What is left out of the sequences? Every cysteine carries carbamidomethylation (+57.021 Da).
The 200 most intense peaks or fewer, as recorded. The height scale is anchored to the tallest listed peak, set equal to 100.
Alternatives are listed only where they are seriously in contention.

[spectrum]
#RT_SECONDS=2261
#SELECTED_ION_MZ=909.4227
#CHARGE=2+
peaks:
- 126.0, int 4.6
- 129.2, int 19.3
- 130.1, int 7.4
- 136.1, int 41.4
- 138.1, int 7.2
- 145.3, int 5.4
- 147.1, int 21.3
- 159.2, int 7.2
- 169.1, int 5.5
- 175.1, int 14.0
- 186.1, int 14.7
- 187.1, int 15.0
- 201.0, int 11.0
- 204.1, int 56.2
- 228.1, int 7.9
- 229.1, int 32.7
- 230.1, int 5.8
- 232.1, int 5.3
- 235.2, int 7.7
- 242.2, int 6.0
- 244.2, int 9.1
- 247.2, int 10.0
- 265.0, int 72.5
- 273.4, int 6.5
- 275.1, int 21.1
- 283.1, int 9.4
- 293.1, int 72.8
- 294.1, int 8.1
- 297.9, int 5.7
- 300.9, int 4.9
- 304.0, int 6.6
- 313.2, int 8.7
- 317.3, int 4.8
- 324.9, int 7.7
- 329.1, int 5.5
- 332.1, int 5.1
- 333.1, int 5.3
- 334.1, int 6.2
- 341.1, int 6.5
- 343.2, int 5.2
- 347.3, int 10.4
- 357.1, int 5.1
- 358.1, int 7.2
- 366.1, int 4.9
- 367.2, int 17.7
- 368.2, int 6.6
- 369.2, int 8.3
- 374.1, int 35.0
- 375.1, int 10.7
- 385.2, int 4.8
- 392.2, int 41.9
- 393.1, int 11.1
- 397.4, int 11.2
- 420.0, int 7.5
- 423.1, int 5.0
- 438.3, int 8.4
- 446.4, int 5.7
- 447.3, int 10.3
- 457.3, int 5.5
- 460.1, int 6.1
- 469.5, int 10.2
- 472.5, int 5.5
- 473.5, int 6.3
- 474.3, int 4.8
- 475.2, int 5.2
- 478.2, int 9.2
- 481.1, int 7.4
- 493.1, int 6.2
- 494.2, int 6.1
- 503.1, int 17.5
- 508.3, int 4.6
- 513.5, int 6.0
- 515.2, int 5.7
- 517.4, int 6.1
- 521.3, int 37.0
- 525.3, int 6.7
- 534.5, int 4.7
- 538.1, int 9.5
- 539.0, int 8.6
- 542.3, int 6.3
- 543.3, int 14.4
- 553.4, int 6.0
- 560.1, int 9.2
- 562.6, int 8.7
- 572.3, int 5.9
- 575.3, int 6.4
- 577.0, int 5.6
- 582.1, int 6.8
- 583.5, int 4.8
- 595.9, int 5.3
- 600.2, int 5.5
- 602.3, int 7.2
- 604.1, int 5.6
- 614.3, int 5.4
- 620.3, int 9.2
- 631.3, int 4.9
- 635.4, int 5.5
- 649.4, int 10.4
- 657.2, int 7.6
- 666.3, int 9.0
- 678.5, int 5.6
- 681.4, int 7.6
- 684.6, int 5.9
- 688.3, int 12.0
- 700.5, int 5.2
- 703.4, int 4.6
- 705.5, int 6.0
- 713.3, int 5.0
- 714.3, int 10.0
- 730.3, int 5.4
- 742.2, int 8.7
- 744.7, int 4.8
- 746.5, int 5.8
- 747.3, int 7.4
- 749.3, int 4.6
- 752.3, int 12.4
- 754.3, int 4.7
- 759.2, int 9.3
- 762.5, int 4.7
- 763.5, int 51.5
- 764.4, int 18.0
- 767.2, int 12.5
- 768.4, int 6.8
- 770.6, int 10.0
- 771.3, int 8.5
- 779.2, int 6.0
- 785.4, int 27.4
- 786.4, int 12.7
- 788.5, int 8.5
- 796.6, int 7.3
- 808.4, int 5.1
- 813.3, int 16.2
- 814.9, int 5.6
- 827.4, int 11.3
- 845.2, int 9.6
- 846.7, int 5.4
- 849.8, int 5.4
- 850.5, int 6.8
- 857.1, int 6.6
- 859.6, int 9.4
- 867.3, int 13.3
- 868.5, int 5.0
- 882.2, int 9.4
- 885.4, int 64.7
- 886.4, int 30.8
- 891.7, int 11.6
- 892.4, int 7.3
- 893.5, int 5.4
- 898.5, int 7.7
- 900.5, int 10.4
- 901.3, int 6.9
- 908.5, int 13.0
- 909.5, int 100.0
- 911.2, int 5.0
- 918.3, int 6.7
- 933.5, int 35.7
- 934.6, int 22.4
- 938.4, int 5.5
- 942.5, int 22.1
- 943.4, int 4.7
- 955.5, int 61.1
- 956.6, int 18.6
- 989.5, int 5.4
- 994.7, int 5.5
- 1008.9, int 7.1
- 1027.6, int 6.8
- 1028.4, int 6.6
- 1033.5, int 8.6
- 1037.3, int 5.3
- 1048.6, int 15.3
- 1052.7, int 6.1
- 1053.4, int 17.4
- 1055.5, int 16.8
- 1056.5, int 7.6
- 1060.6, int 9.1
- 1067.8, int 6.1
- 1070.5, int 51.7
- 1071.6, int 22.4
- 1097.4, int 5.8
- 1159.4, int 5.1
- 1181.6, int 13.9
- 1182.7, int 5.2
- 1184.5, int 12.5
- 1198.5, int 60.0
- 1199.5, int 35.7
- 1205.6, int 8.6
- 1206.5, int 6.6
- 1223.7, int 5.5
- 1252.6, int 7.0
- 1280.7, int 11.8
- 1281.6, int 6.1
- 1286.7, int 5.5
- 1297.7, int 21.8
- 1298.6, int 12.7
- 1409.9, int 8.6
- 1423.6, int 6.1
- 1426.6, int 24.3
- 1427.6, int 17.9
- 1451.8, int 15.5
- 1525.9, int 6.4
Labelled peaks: y1 at 147.1 | y2 at 204.1 | y3 at 367.2 | y4 at 481.1 | y7 at 666.3 | y10 at 933.5 | y11 at 1070.5 | y12 at 1198.5 | y13 at 1297.7 | y14 at 1426.6 | y15 at 1525.9 | b2 at 293.1 | b3 at 392.2 | b4 at 521.3 | b5 at 620.3 | b7 at 885.4 | b8 at 942.5 | b9 at 1055.5 | y2-NH3 at 187.1 | b2-H2O at 275.1 | b3-H2O at 374.1 | b5-H2O at 602.3 | b6-H2O at 730.3 | b7-H2O at 867.3 | a2 at 265.0 | y13 2+ or y7-NH3 at 649.4 | y8 or y15 2+ at 763.5 | y12-NH3 or a11 at 1181.6 | precursor-H2O 2+ at 900.5 | imm Y at 136.1 | b3-H2O M+1 at 375.1 | b3 M+1 at 393.1 | b7-H2O M+1 at 868.5 | b7 M+1 at 886.4 | y10 M+1 at 934.6 | b8 M+1 at 943.4 | b9 M+1 at 1056.5 | y11 M+1 at 1071.6 | y12 M+1 at 1199.5 | y13 M+1 at 1298.6 | y14 M+1 at 1427.6
Rank 1: EYVEVQDGLPGAGNYGK with a sodium ion in place of a proton (+21.982 Da) (unlocalised)
Probability correct: 90%
Measured neutral mass: 1816.831 Da

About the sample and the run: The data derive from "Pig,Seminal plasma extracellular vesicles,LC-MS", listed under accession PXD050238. Sample source (organism): Sus scrofa domesticus. Protein digestion was performed with trypsin. Instrument: Orbitrap Fusion; fragmentation: HCD. Fragments were measured at unit resolution, so match them within 0.5 m/z.